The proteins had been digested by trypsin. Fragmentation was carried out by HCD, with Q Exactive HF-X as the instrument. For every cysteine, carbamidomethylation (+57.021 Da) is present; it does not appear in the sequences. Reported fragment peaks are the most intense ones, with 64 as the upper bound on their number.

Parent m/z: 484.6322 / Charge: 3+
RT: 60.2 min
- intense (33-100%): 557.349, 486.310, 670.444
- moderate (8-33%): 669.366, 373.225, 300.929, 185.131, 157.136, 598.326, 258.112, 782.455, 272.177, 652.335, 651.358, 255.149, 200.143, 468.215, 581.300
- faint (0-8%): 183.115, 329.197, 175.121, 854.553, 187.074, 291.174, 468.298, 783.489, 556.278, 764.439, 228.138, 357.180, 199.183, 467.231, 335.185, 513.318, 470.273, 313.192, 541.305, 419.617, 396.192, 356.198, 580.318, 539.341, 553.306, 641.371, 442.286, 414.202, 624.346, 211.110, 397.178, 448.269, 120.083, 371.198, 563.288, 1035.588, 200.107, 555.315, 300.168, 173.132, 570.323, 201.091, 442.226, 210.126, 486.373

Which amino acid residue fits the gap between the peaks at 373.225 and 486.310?
With a residue mass of 113.084, leucine or isoleucine (L/I) matches the gap of 113.085.

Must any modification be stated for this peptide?
Modifications to report: none.

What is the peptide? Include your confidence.
QVGEAIAILALTPR
Est. probability: 99%
Could also be: nothing close

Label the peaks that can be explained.
mz,ion
157.136,int AI-28
175.121,y1
185.131,int AI
187.074,int GE
200.143,a2
201.091,int EA
210.126,b2-18
211.110,b2-17
228.138,b2
255.149,y2-17
258.112,int GEA
272.177,y2
356.198,y3-17
357.180,int VGEA
371.198,int GEAI
373.225,y3
396.192,b4-18
397.178,b4-17
414.202,b4
467.231,b5-18
468.215,b5-17
468.298,y4-18
486.310,y4
539.341,y5-18
557.349,y5
580.318,b6-18
581.300,b6-17
598.326,b6
641.371,a7
651.358,b7-18
652.335,b7-17
669.366,b7
764.439,b8-18
782.455,b8
854.553,y8